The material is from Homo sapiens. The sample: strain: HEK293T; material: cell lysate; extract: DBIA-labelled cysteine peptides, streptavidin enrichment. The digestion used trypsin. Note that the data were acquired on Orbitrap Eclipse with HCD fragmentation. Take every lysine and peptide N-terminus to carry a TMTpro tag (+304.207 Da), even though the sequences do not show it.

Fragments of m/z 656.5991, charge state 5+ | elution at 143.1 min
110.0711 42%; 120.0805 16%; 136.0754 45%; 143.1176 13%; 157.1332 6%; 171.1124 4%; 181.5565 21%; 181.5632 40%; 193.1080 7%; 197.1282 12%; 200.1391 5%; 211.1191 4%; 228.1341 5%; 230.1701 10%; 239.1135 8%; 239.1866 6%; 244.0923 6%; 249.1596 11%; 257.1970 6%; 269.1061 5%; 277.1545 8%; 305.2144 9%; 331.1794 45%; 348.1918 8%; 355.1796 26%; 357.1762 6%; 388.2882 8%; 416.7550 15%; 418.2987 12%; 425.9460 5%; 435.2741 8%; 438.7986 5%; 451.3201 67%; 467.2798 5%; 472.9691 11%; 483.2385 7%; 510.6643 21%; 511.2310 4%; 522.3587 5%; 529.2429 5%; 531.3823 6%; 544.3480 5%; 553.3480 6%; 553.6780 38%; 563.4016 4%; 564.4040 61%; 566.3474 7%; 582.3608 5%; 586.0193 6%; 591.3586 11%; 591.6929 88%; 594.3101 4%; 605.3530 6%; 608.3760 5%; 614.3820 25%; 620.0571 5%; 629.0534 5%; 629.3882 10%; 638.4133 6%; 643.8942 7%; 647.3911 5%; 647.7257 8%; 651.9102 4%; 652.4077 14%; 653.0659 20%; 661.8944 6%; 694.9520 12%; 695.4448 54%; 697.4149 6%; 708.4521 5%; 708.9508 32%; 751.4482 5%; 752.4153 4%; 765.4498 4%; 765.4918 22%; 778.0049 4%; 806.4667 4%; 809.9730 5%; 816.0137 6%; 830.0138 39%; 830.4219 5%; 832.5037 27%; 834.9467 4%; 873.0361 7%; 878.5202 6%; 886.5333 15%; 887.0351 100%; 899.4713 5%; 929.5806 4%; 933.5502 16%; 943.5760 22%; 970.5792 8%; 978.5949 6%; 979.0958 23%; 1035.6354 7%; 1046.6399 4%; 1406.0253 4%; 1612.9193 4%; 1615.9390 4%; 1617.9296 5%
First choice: KRPNQALLENIALYLTHMLK, probability 0.99
Modified residues: only the fixed ones; Formula: C131[13C]21H255N33[15N]6O37S; Matched intensity: 66%; Bonds covered: 14 of 19; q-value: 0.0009; Protein match: Cysteine--tRNA ligase, cytoplasmic (CARS1, P49589); Position in protein: 537-556; Neutral mass: 3277.959 Da; Order not shown by the fragments: K1-A6
Assigned peaks: 887.0351 -> b10++, 591.6929 -> b10+++, 451.3201 -> y1, 564.4040 -> y2, 695.4448 -> y3, 136.0754 -> imm(Y), 110.0711 -> imm(H), 830.0138 -> b9++, 553.6780 -> b9+++, 708.9508 -> b7++, 832.5037 -> y4, 979.0958 -> b12++, 943.5760 -> b11++, 765.4918 -> b8++, 510.6643 -> b8+++, 653.0659 -> b12+++, 933.5502 -> y5, 416.7550 -> y4++, 652.4077 -> b6++, 472.9691 -> b7+++, 249.1596 -> int(LY-CO), 629.3882 -> b11+++, 305.2144 -> cleaved tag, 239.1135 -> int(TH), 970.5792 -> b12-NH3++, 435.2741 -> b6+++, 277.1545 -> int(LY), 348.1918 -> int(ALY), 643.8942 -> b6-NH3++, 1035.6354 -> b13++, 483.2385 -> int(LTHM), 244.0923 -> int(EN), 605.3530 -> y7++, 357.1762 -> int(LEN), 661.8944 -> y8++, 878.5202 -> b10-NH3++, 697.4149 -> y9++, 438.7986 -> b2-NH3++, 608.3760 -> b5-NH3++, 269.1061 -> int(HM), 200.1391 -> int(NI-CO), 467.2798 -> y5++, 228.1341 -> int(NI), 544.3480 -> b4-NH3++, 211.1191 -> int(TH-CO), 1046.6399 -> y6